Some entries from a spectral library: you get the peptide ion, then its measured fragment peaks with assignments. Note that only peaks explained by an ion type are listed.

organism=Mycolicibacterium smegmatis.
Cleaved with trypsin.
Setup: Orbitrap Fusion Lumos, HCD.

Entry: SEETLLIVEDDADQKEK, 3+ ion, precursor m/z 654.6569
187.143	8	internal TL-CO
189.086	100	a2
199.179	23	internal LL-CO
215.138	17	internal TL
217.081	94	b2
227.174	25	internal LL
276.154	9	y2
326.169	19	internal ETL-H2O
328.221	25	internal TLL
340.259	11	internal LLI
344.180	24	internal ETL
346.123	22	b3
429.159	9	b4-H2O
447.169	12	b4
457.264	25	internal ETLL
532.306	19	y4
539.236	8	y9^2
542.243	16	b5-H2O
588.770	50	y10^2
645.311	60	y11^2
701.852	45	y12^2
718.374	13	y6
758.394	24	y13^2
808.919	37	y14^2
833.397	18	y7
864.435	15	y15-H2O^2
873.439	47	y15^2
873.940	59	y15^2+i
948.422	45	y8
1059.449	19	y9-H2O
1077.462	69	y9
1176.531	100	y10
1289.608	32	y11
1402.699	9	y12
Est. probability: 99%

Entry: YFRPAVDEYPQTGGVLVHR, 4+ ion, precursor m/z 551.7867
175.118	17	y1
226.117	36	internal PQ
245.076	11	internal DE
262.668	12	y4^2
283.143	8	a2
312.176	19	y2
327.165	12	internal PQT
355.204	9	y10^3
411.243	25	y3
425.212	10	b7^2
475.266	10	y9-NH3^2
489.737	17	b8^2
523.296	26	y10-H2O^2
524.329	33	y4
532.301	100	y10^2
635.328	23	b5
680.417	10	y6
734.396	19	b6
737.438	34	y7
838.485	72	y8
849.421	32	b7
978.462	83	b8
1063.602	9	y10
1141.520	14	b9
1142.533	16	b9+i
Est. probability: 99%

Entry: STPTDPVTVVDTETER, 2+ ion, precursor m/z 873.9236
171.112	8	internal TP-CO
181.096	8	internal TP-H2O
197.127	10	internal PV
199.107	12	internal TP
296.123	22	internal PTD-H2O
314.134	83	internal PTD
510.252	11	internal PTDPV
635.298	21	y5
750.323	27	y6
779.880	92	y14^2
849.390	49	y7
948.457	34	y8
1049.505	53	y9
1245.627	100	y11
1360.650	14	y12
Est. probability: 99%

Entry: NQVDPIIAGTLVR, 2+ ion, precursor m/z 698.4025
175.118	5	y1
226.081	23	b2-NH3
243.108	72	b2
325.148	6	b3-NH3
342.176	18	b3
440.175	5	b4-NH3
457.203	6	b4
545.336	11	y5
616.374	16	y6
729.456	9	y7
842.544	5	y8
939.594	100	y9
1054.620	36	y10
1153.686	25	y11
Est. probability: 99%